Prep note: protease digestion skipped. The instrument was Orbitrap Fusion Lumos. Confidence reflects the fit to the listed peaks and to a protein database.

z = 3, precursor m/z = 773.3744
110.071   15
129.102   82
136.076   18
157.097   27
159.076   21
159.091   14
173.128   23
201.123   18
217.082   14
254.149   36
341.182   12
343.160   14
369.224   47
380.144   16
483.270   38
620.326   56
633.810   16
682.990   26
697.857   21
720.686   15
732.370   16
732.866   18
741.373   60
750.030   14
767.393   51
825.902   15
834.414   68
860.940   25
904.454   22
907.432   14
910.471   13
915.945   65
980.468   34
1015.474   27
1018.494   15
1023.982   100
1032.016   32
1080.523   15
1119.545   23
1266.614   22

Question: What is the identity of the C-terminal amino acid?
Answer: Proline, P.

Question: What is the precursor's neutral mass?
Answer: 2317.101 Da, the result of (m/z minus 1.00728) times 3.

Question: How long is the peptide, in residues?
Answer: It contains 19 residues.

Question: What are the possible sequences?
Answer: ASISEYWSKFTNHFHNPRP
Conf.: very high, 99%
Lower-ranked matches: none close

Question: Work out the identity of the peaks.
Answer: 110.071 is H immonium, 136.076 is Y immonium, 159.076 is b2, 159.091 is W immonium, 173.128 is SI-CO internal, 201.123 is SI internal, 217.082 is SE internal, 254.149 is b3-H2O, 341.182 is b4-H2O, 369.224 is y3, 380.144 is SEY internal, 483.270 is y4, 620.326 is y5, 633.810 is y10(2+), 682.990 is y16(3+), 697.857 is y11(2+), 720.686 is y17(3+), 732.370 is y12-H2O(2+), 732.866 is y12-NH3(2+), 741.373 is y12(2+), 767.393 is y6, 825.902 is y13-NH3(2+), 834.414 is y13(2+), 904.454 is y7, 907.432 is y14-NH3(2+), 915.945 is y14(2+), 980.468 is y15(2+), 1018.494 is y8, 1023.982 is b17(2+), 1080.523 is y17(2+), 1119.545 is y9, 1266.614 is y10